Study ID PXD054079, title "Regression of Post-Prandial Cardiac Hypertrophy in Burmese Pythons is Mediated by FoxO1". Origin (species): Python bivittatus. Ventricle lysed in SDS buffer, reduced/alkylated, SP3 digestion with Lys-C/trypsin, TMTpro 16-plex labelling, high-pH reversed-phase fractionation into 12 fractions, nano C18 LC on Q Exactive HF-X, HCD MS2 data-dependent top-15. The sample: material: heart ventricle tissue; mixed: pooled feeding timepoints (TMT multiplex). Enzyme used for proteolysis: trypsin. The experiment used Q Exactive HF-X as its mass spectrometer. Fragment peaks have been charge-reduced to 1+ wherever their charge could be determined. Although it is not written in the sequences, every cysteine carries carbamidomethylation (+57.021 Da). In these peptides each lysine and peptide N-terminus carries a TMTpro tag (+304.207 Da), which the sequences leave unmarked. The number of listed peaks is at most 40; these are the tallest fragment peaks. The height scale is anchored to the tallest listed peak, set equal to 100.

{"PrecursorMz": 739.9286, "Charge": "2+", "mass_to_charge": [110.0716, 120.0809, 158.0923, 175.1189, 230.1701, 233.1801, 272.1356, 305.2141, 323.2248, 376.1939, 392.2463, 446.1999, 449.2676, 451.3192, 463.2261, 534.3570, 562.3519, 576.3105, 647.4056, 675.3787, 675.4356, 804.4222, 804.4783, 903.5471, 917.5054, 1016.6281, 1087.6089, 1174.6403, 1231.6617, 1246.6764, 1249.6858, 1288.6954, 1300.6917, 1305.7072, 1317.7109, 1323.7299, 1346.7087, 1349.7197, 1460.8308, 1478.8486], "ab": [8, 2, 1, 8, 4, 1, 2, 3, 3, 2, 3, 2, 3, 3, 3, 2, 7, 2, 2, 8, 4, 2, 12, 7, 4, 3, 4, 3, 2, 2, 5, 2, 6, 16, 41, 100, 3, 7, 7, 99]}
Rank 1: SGILEVLSSNR (confidence 99%)
Theoretical neutral mass: 1477.8425 Da | Mass error: +0.1 ppm | Cleavages seen: 9 of 10 | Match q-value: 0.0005 | Precursor neutral mass: 1477.843 Da | Stretches of unproven order: S9-N10
Peak labels: 175.12: y1, 376.19: y3, 463.23: y4, 576.31: y5, 675.38: y6, 804.42: y7, 917.51: y8, 1087.61: y10, 392.25: b1, 449.27: b2, 562.35: b3, 675.44: b4, 804.48: b5, 903.55: b6, 1016.63: b7, 158.09: y1-17, 272.14: y2-17, 446.20: y4-17, 534.36: a3, 1478.85: precursor, 305.21: tag ion